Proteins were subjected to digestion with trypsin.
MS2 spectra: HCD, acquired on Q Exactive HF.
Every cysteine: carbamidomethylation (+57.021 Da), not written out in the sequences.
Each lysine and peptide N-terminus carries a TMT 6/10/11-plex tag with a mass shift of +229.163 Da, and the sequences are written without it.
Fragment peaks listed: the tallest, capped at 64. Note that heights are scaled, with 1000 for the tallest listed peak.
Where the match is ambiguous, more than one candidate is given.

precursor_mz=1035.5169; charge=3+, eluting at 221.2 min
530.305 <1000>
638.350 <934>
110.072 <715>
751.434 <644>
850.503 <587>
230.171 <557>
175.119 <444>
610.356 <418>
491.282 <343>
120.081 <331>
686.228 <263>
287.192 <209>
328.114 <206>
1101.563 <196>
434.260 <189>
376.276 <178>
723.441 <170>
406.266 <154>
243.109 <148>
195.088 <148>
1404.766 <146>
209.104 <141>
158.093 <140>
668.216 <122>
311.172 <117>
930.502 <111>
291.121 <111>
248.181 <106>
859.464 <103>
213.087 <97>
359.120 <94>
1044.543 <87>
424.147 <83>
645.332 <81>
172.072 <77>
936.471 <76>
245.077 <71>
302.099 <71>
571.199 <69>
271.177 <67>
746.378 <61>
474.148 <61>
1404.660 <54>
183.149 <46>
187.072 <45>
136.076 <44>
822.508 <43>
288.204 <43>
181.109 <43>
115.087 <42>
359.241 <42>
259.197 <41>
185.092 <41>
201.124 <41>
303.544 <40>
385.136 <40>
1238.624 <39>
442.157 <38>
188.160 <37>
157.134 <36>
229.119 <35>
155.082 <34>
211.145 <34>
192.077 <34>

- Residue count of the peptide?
  A total of 28 residues.

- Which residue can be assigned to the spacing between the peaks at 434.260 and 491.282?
  The residue mass of glycine (G) is 57.021, which matches the gap of 57.022.

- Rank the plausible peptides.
  GFGFIVPDDGGEDIFAHGNALTDGNALR 99%

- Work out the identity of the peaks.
  175.119 is y1, 288.204 is y2, 359.241 is y3, 530.305 is y5, 645.332 is y6, 746.378 is y7, 859.464 is y8, 930.502 is y9, 1044.543 is y10, 1101.563 is y11, 1238.624 is y12, 287.192 is b1, 434.260 is b2, 491.282 is b3, 638.350 is b4, 751.434 is b5, 850.503 is b6, 158.093 is y1-NH3, 271.177 is y2-NH3, 259.197 is a1, 406.266 is a2, 610.356 is a4, 723.441 is a5, 822.508 is a6, 172.072 is internal-GN, 181.109 is internal-AH-CO, 185.092 is internal-PD-CO, 187.072 is internal-GE, 195.088 is internal-HG, 201.124 is internal-DI-CO, 209.104 is internal-AH, 213.087 is internal-PD, 229.119 is internal-DI, 243.109 is internal-GNA, 245.077 is internal-ED, 302.099 is internal-GED, 328.114 is internal-PDD, 359.120 is internal-DGGE, 385.136 is internal-PDDG, 442.157 is internal-PDDGG, 571.199 is internal-PDDGGE, 110.072 is Imm-H, 120.081 is Imm-F, 230.171 is intact tag